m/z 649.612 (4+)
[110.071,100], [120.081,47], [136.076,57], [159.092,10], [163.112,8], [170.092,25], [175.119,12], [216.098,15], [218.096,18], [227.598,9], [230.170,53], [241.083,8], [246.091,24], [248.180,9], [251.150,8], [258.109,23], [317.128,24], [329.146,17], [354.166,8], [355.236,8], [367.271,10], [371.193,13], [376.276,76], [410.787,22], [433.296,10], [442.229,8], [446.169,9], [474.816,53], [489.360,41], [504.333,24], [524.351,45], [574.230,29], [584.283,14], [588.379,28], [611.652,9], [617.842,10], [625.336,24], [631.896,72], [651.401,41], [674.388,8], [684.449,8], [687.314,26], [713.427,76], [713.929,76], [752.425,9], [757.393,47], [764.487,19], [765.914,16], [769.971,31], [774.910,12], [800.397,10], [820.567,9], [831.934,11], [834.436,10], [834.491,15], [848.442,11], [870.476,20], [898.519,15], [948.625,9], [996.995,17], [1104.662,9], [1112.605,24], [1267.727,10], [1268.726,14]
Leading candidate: NMAEQIIQEIYSQVQSK[+229.1629]K[+229.1629]
Match confidence: 0.99
Alternative assignments: none in contention
Protein: Transketolase (Tkt, P40142)
Protein positions: 265-282
Taxon: Mus musculus
Residues whose order the peaks leave open: N1-M2
Ions assigned:
mz,ion
713.427,y8++
713.929,y8++ iso1
376.276,y1
631.896,y7++
136.076,imm Y
230.170,tag ion
474.816,y4++
524.351,y5++
769.971,y9++
574.230,b5
588.379,y6++
687.314,b6
246.091,b2
317.128,b3
258.109,internal-EQ
410.787,y3++
218.096,a2
329.146,internal-AEQ
216.098,internal-SQ
834.491,y10++
898.519,y11++
371.193,internal-EQI
367.271,y2++
800.397,b7
948.625,y4
820.567,y3
446.169,b4
355.236,internal-QII
442.229,internal-AEQI

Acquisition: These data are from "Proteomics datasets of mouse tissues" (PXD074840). The sample comes from Mus musculus. Recorded for this sample: strain: C57BL/6N; sex: male and female mixed in TMT set. Enzyme used for proteolysis: trypsin. Tandem mass spectra were obtained on Orbitrap Exploris 240 by means of HCD fragmentation.